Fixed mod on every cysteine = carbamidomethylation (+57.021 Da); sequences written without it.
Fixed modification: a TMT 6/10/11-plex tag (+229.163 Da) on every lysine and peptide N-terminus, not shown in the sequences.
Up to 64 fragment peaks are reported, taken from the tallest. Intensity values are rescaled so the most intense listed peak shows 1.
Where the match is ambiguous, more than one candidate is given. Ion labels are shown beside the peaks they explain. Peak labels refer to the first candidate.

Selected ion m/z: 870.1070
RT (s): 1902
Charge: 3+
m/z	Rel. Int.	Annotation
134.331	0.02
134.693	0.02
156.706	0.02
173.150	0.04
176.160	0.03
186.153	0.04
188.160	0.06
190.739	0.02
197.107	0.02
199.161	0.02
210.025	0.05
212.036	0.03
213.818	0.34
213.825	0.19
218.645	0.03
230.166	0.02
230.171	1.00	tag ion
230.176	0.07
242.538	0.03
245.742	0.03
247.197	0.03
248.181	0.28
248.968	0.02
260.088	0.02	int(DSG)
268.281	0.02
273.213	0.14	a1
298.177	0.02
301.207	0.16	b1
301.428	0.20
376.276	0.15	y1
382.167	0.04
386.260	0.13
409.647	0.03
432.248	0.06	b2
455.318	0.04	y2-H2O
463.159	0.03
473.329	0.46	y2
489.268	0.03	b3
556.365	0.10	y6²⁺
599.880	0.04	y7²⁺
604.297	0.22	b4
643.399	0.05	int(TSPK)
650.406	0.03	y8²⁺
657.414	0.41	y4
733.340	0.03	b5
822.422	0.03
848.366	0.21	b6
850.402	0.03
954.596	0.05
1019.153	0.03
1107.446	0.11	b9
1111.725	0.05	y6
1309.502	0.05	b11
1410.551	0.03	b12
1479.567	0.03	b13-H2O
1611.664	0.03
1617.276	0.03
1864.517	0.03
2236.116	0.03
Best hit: AMGDEDSGDSDTSPKPSPK (secure, 99%)
Mods: only the fixed ones; Formula: C100[13C]12H181N24[15N]3O41S; Precursor mass error: +1.9 ppm; Cleavages seen: 13 of 18; Organism: Mus musculus; Neutral mass: 2607.299 Da; Order not fixed by the main ion series: S7-D9, S10-D11, P14-K15, P16-S17

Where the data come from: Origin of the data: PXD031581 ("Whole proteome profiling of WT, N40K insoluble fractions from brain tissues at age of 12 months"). Taxon: Mus musculus. Experimental condition: run type: fraction series; material: hippocampus; time: 12 months of age; extract: RIPA-insoluble fraction (8 M urea, 2% SDS); tmt mix: wild type and N40K transgenic; fraction: 32. The protein sample was treated with trypsin for digestion. These are HCD spectra acquired on Q Exactive HF.